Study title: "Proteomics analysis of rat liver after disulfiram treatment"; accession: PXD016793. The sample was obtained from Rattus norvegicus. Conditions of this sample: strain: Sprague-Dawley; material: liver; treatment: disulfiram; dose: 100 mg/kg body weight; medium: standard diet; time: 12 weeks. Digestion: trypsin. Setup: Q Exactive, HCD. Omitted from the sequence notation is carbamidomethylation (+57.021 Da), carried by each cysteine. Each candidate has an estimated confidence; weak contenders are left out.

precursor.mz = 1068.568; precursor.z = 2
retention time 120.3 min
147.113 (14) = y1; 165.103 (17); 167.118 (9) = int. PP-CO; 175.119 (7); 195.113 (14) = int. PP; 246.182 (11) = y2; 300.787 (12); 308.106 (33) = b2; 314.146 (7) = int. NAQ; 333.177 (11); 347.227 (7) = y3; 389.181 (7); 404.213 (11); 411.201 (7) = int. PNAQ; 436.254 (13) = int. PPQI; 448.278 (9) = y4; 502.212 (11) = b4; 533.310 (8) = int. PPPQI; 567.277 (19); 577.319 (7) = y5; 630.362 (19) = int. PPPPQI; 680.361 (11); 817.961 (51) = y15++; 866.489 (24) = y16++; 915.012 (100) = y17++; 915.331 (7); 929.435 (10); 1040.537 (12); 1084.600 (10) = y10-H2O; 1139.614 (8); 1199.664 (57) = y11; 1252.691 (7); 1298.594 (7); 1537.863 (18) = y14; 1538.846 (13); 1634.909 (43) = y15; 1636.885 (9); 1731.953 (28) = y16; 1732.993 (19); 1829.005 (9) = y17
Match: FCPPPPQIPNAQVIETTVK
Conf.: confident
Mods: only the fixed ones
Elemental formula: C97H154N24O28S
Matched intensity: 73%
Backbone bonds with an ion: 10 of 18
Order taken from the database: F1-C2, P6-I8, P9-I14